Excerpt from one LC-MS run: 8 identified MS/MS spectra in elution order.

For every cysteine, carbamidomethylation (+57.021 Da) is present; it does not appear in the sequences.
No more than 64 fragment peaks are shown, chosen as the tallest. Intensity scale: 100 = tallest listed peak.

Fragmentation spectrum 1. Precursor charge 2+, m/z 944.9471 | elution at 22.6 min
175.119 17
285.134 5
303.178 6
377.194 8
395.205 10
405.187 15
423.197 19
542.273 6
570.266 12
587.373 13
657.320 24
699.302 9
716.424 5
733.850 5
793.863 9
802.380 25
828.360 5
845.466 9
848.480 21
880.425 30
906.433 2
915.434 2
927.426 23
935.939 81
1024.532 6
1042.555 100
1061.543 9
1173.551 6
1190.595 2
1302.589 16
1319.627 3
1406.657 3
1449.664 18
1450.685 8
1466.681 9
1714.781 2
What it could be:
  EGVHFEESEEEKRQR - 0.99
Mass error: +4.5 ppm
Bonds covered: 11 of 14
Protein match: Heat shock protein 83-1 (LMXM_32_0312, E9B3L2)
Peak assignments: precursor-18^2+ (935.94), y14^2+ (880.43), y12^2+ (802.38), b4 (423.20), y11-17 (1449.66), y1 (175.12), y10-17 (1302.59), b4-18 (405.19), y4 (587.37), b5 (570.27), a4 (395.21), b13^2+ (793.86), y6 (845.47), b6 (699.30), y8 (1061.54), y11 (1466.68), a5 (542.27), y2 (303.18), y9-17 (1173.55), y11^2+ (733.85), b7 (828.36), y5 (716.42), HF internal (285.13), y10 (1319.63), y9 (1190.60), b14 (1714.78)

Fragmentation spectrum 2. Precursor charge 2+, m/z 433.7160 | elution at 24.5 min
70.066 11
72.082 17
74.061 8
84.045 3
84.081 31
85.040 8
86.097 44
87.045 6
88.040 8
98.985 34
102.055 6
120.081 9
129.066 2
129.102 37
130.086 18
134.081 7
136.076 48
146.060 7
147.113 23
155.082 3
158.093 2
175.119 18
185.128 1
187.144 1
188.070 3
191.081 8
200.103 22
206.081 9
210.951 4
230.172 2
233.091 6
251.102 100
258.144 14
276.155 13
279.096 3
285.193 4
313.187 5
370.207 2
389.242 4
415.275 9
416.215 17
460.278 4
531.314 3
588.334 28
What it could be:
  DYGAALEK - 0.99
Mass error: -0.8 ppm
Bonds covered: 6 of 7
Protein match: Intraflagellar transport protein IFT88 (LMXM_27_1130, E9AZ16)
Peak assignments: a2 (251.10), Y immonium (136.08), L/I immonium (86.10), y1-18 (129.10), K-17 immonium (84.08), y6 (588.33), y1 (147.11), GAA internal (200.10), y1-17 (130.09), y2-18 (258.14), y2 (276.16), a1 (88.04), E immonium (102.06), GAAL internal (313.19), y3 (389.24), y4 (460.28), b2 (279.10), y5 (531.31), E-18 immonium (84.05), GA internal (129.07), AL internal (185.13)

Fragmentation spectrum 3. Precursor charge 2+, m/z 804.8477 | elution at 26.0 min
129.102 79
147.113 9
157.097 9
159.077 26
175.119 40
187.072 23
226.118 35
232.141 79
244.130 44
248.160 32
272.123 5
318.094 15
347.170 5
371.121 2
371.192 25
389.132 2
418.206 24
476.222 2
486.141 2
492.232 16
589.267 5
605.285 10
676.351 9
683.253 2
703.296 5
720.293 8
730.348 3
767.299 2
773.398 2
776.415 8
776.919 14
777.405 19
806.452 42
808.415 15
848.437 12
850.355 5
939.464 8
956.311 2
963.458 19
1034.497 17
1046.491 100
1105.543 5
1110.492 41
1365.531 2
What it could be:
  DASDDAADATALDETK - 0.99
Mass error: +0.6 ppm
Bonds covered: 11 of 15
Protein match: Uncharacterized protein (LMXM_26_2490, E9AYN0)
Peak assignments: y1-18 (129.10), ATA internal (244.13), ATA-18 internal (226.12), y2 (248.16), a2 (159.08), b2 (187.07), y7 (777.41), y9 (963.46), y10 (1034.50), y4 (492.23), SDD internal (318.09), y8 (848.44), y6 (676.35), y1 (147.11), y11 (1105.54), y14-17^2+ (703.30), b4 (389.13), b4-18 (371.12), b5-18 (486.14)

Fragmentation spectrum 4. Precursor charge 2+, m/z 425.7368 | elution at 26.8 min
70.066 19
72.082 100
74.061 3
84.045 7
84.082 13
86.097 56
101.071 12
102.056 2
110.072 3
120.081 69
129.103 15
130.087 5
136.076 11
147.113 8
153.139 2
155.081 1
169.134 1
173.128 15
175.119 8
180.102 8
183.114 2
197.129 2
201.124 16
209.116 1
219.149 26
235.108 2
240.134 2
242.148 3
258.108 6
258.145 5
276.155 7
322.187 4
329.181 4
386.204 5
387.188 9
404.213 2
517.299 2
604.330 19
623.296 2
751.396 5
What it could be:
  VFSLQEK - 0.99
Mass error: -0.7 ppm
Bonds covered: 6 of 6
Protein match: NADPH--hemoprotein reductase (LMXM_28_1240, E9AZU3)
Peak assignments: V immonium (72.08), F immonium (120.08), L/I immonium (86.10), a2 (219.15), y5 (604.33), SL internal (201.12), y1-18 (129.10), SL-28 internal (173.13), K-17 immonium (84.08), Q immonium (101.07), y3-17 (387.19), y1 (147.11), y2 (276.16), E-18 immonium (84.05), QE internal (258.11), y1-17 (130.09), y3-18 (386.20), y2-18 (258.15), y6 (751.40), SLQ internal (329.18), LQ internal (242.15), FS internal (235.11), y4 (517.30), E immonium (102.06), y3 (404.21), SL-18 internal (183.11)

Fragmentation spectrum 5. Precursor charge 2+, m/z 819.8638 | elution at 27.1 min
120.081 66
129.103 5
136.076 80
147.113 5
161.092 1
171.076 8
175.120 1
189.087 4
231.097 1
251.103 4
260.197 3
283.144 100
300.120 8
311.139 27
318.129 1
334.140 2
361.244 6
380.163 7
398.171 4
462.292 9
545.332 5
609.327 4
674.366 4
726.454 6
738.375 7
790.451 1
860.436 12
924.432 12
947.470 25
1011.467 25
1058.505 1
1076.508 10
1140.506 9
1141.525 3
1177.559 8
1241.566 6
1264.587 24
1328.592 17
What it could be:
  FYSTESGEEM(ox)TTLK - 0.99
Mass error: -0.0 ppm
Bonds covered: 11 of 13
Protein match: Heat shock protein 83-1 (LMXM_32_0312, E9B3L2)
Peak assignments: a2 (283.14), Y immonium (136.08), F immonium (120.08), b2 (311.14), y9 (1011.47), y9-64 (947.47), y12-64 (1264.59), y12 (1328.59), y8 (924.43), y8-64 (860.44), y10-64 (1076.51), y10 (1140.51), y4 (462.29), y11-64 (1177.56), ST-18 internal (171.08), STE-18 internal (300.12), y6 (738.38), b3-18 (380.16), y3 (361.24), y11 (1241.57), y1 (147.11), y1-18 (129.10), y5-64 (545.33), ST internal (189.09), YS internal (251.10), y5 (609.33), b3 (398.17), y2 (260.20), ST-28 internal (161.09), TE internal (231.10), STE internal (318.13)

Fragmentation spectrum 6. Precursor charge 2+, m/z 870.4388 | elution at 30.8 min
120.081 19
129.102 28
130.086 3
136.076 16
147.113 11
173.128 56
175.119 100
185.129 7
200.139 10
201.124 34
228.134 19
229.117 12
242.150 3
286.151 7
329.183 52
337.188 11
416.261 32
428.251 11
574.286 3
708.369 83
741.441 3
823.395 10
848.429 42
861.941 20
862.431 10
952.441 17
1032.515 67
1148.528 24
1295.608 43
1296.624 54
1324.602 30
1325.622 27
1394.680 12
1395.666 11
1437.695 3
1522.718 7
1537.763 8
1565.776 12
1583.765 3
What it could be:
  TVQVFGREDYELQR - 0.99
Mass error: -0.5 ppm
Bonds covered: 9 of 13
Protein match: p-glycoprotein (LMXM_33_0990, E9B4S1)
Peak assignments: y1 (175.12), y5 (708.37), b9 (1032.52), a2 (173.13), b3 (329.18), y10-17 (1295.61), b2 (201.12), y3 (416.26), y9-17 (1148.53), F immonium (120.08), VQ internal (228.13), y7 (952.44), Y immonium (136.08), y11-17 (1394.68), b13 (1565.78), b4 (428.25), y6 (823.40), VQ-28 internal (200.14), a13 (1537.76), y2-17 (286.15), y12-17 (1522.72), b12 (1437.70), y9-18^2+ (574.29), LQ internal (242.15)

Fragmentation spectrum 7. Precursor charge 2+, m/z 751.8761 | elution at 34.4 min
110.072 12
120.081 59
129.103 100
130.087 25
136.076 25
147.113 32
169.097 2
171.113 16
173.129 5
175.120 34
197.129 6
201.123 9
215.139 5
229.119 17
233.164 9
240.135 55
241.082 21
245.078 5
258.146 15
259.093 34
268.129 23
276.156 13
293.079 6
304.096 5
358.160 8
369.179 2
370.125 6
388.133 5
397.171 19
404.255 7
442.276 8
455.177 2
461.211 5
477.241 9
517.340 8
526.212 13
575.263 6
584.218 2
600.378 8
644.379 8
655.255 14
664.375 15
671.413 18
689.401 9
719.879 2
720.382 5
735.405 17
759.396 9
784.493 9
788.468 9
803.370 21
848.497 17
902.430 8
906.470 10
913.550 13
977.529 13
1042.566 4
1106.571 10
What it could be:
  (pyro)-QGVEEELAM(ox)LKEK - 0.99
Mass error: +2.8 ppm
Bonds covered: 10 of 12
Peak assignments: y1-18 (129.10), a3 (240.14), y1 (147.11), y1-17 (130.09), b3 (268.13), b4 (397.17), y6-64 (671.41), y7 (848.50), y6 (735.41), y5 (664.38), y2-18 (258.15), b6 (655.26), b5 (526.21), y2 (276.16), y8 (977.53), y9 (1106.57), y7-64 (784.49), y4 (517.34), VEE internal (358.16), y3 (404.26), EEE-18 internal (370.13), EEE internal (388.13), precursor-64^2+ (719.88), a4 (369.18)

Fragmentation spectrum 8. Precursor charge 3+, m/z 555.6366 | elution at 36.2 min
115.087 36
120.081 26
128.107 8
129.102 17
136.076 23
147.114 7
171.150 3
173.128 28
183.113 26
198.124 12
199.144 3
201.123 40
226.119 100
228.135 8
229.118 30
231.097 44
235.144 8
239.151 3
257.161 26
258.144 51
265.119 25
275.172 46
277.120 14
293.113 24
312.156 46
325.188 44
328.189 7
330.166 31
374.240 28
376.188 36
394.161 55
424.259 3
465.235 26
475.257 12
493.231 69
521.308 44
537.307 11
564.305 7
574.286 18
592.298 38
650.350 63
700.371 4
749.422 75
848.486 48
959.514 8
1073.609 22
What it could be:
  VTEYVPQVVEFVQK - 0.99
Mass error: +3.5 ppm
Bonds covered: 11 of 13
Protein match: cysteine--tRNA ligase (LMXM_12_0250, E9ANV2)
Peak assignments: PQ internal (226.12), y6 (749.42), b4 (493.23), y5 (650.35), TEY internal (394.16), y2-17 (258.14), y7 (848.49), y2 (275.17), b3-18 (312.16), TE internal (231.10), y4 (521.31), VPQ internal (325.19), b2 (201.12), b5 (592.30), VEF internal (376.19), b3 (330.17), VE internal (229.12), y3 (374.24), a2 (173.13), F immonium (120.08), a4 (465.24), b2-18 (183.11), y2-18 (257.16), EY-28 internal (265.12), EY internal (293.11), Y immonium (136.08), y9 (1073.61), b5-18 (574.29), y1-18 (129.10), EF internal (277.12), VVEF internal (475.26), PQ-28 internal (198.12), y9^2+ (537.31), y8-17 (959.51), QV internal (228.14), VVE internal (328.19), y1 (147.11), a5 (564.31), PQVVEF internal (700.37), VV internal (199.14), VPQV internal (424.26), VV-28 internal (171.15)

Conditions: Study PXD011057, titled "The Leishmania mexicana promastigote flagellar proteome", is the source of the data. The sample analysed here came from Leishmania mexicana MHOM/GT/2001/U1103. Sample details: run type: fraction series; time: promastigote stage; material: deflagellated cell bodies; extract: detergent-soluble (1% octylglucoside supernatant); fraction: gel slice 3. The digesting enzyme was trypsin. MS used: Q Exactive.